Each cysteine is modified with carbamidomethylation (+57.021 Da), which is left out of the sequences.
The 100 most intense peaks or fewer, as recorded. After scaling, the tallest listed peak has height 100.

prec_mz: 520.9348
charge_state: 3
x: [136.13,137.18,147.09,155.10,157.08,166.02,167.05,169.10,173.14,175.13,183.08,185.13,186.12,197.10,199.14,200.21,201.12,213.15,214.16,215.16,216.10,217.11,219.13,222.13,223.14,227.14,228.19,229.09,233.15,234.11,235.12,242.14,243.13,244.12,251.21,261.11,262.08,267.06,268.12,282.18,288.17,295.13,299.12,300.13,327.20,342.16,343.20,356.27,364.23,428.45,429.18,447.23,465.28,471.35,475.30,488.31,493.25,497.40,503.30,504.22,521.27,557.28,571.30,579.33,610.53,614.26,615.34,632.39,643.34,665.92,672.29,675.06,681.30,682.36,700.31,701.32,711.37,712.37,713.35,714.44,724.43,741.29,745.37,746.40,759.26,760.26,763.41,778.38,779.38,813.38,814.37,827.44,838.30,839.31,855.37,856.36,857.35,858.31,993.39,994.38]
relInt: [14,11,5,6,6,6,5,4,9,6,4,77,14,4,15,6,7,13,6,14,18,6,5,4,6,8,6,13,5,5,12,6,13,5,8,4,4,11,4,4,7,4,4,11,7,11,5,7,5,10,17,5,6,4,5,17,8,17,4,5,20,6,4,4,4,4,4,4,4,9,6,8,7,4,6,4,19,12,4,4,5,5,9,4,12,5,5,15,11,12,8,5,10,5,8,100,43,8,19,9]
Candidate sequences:
  LVELIHPSQDEDR[Label:13C(6)15N(4)]	0.99
Formula: C60[13C]6H107N15[15N]4O24; Calculated monoisotopic mass: 1559.7819 Da; Precursor mass error: +0.4 ppm; Source protein: Serine/threonine-protein phosphatase 6 regulatory subunit 2 (PPP6R2, O75170); Location: 195-207; Protein's organism: Homo sapiens; Neutral mass: 1559.783 Da
Ions assigned:
ion	m/z
y7	856.36
y1	185.13
y7 M+1	857.35
y8	993.39
y8^2	497.40
y3	429.18
y8-H2O^2	488.31
y3^2	215.16
b2	213.15
y6	759.26
y2	300.13
b3	342.16
y7-H2O	838.30
y8 M+1	994.38
y11-H2O^2	665.92
y5	672.29
y12^2	724.43
y6 M+1	760.26

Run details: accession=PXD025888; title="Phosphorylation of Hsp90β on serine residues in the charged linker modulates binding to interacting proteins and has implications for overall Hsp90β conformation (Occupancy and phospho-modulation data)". The biological source of the sample is Homo sapiens. Spectra were acquired on Orbitrap Fusion. The fragment scans are low resolution (about ±0.5 m/z).